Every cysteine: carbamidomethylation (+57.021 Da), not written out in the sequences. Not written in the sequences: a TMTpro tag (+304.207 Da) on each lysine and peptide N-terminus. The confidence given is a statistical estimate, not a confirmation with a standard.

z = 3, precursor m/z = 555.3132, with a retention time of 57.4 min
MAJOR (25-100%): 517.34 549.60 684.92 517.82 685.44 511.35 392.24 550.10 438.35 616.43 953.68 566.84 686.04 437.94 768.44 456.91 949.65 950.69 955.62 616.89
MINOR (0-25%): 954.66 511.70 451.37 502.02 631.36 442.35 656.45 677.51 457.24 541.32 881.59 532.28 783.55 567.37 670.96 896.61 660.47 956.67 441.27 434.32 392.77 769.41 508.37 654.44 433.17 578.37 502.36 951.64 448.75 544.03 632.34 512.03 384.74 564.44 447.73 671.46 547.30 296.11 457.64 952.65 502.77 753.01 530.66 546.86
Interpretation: HVIEIHVVHYN, probability 0.99
Modified residues: only the fixed ones | Theoretical neutral mass: 1662.9167 Da | Neutral mass: 1662.918 Da
Identified fragments: 296.11 y2, 384.74 y6(2+), 392.24 b4(2+), 433.17 y3, 441.27 y7(2+), 442.35 b1, 448.75 b5(2+), 511.35 b10(3+), 517.34 b6(2+), 532.28 y4, 541.32 b2, 549.60 parent-18(3+), 566.84 b7(2+), 616.43 b8(2+), 631.36 y5, 632.34 y5 13C, 654.44 b3, 684.92 b9(2+), 768.44 y6, 769.41 y6 13C, 783.55 b4, 881.59 y7, 896.61 b5

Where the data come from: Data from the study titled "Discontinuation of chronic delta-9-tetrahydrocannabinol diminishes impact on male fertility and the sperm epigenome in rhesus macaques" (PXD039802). The sample originates from Macaca mulatta. Sample conditions: run type: fraction series; material: seminal fluid; mixed conditions: pre-THC, moderate THC, heavy THC and post-discontinuation samples plus pooled reference. Digestion was done with trypsin. Instrument of acquisition: Orbitrap Fusion. Fragment tolerance: 0.5 m/z.